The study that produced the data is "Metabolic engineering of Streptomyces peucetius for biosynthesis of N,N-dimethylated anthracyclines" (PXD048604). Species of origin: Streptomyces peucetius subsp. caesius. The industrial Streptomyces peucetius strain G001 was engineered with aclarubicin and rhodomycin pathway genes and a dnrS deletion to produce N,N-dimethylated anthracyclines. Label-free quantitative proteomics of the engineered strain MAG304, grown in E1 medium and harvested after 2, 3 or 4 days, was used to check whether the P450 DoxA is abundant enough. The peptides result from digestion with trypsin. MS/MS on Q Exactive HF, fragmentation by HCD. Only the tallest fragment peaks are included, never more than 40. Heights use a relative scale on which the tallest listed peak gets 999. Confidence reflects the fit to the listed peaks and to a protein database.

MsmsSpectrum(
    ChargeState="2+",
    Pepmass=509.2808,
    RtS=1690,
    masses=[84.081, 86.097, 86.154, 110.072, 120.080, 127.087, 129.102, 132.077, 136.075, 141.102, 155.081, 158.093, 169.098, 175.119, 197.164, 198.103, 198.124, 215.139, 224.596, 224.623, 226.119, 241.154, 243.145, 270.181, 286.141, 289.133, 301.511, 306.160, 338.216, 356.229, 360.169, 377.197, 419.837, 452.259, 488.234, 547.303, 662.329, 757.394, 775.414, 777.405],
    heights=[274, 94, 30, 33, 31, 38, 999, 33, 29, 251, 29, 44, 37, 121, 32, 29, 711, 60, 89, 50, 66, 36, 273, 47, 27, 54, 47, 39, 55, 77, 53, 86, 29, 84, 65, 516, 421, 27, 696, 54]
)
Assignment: (+57.02)-GKLDGIAMR
Certainty: likely, 80%
Lower-ranked matches: GK(+57.02)LDGIAMR [long shot, 5%]
These differ only in where the modification sits.
Organism: Streptomyces peucetius
Neutral mass: 1016.547 Da
Fragment assignments, assuming the first: 775.41 (y7) | 547.30 (y5) | 662.33 (y6) | 84.08 (immonium K-NH3) | 243.15 (b2) | 175.12 (y1) | 86.10 (immonium L/I) | 377.20 (y3) | 452.26 (y8++) | 356.23 (b3) | 226.12 (b2-NH3) | 338.22 (b3-H2O) | 289.13 (y2-NH3) | 360.17 (y3-NH3) | 158.09 (y1-NH3) | 306.16 (y2) | 286.14 (internal LDG)